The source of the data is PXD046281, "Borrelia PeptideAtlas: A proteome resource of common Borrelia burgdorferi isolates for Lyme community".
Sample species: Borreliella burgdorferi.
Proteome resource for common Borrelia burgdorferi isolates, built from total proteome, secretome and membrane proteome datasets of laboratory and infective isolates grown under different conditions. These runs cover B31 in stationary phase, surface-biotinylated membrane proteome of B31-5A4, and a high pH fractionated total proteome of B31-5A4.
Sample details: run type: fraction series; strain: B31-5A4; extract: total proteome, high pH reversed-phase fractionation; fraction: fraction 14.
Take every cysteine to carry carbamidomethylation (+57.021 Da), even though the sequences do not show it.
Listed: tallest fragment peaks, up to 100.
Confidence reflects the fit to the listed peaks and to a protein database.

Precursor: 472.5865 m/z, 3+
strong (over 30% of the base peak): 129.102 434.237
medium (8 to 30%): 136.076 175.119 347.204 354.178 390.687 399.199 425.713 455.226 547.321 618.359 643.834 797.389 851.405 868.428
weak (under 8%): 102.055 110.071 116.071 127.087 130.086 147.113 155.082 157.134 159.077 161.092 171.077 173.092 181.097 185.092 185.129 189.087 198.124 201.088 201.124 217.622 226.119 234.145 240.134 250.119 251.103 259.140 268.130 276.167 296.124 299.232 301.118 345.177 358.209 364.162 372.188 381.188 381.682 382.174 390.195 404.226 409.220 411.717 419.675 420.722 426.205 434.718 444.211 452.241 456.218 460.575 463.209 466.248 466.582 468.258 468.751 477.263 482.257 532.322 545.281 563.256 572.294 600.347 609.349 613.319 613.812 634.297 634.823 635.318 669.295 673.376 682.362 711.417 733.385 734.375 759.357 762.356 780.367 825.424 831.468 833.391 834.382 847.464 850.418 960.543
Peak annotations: -
Proposed peptide: not identified